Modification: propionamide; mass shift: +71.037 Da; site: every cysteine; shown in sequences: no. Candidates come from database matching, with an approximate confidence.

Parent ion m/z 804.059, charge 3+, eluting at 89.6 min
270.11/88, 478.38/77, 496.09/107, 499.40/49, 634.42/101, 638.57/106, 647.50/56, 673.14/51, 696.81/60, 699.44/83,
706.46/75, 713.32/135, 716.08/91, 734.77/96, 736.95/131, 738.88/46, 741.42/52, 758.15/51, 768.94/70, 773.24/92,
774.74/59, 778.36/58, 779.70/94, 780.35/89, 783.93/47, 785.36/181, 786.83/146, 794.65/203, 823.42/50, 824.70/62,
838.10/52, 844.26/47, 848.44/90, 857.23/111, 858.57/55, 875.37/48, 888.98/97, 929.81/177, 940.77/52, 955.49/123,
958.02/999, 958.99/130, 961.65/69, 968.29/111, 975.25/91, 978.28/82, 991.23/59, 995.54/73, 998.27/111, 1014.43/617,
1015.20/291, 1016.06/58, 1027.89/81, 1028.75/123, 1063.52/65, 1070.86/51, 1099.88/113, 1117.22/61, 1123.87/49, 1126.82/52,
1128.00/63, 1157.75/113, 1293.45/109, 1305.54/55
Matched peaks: y8 = 978.28; y11 = 1293.45; y11 2+ = 647.50; y16 2+ = 929.81; y17 2+ = 958.02; y18 2+ = 1014.43; y19 2+ = 1070.86; y20 2+ = 1099.88; b3 = 270.11; b5 = 496.09; b7 = 716.08; b11 = 1117.22; b18 2+ = 968.29; b13-H2O 2+ = 634.42
Putative IDs:
- PDGLIGYNESAPAFEYNPEKAK 90%
Modifications: none
Formula: C109H160N26O36
Calculated monoisotopic mass: 2409.1489 Da
Bond coverage: 9 of 21
Protein match: ABC transporter substrate-binding protein (CPZ25_008150, A0A4P9C9G0)
Organism: Eubacterium maltosivorans
Specificity: one end was not made by the enzyme
Residues whose order the peaks leave open: P1-D2, N8-A11, P12-F14, E15-P18, E19-K22

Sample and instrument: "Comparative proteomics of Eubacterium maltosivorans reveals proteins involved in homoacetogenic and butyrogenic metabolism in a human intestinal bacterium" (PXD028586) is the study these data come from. Derived from Eubacterium maltosivorans. Eubacterium maltosivorans, a human intestinal acetogen, was grown on lactate plus acetate, on H2/CO2, or on glucose to find proteins involved in lactate use and in the Wood-Ljungdahl pathway. Cell proteomes from each growth condition (three biological replicates each) were compared. The sample: material: cells; time: late exponential phase. The protease used was trypsin. Acquisition details: instrument LTQ Orbitrap, fragmentation CID. Fragment m/z values are accurate only to about 0.5.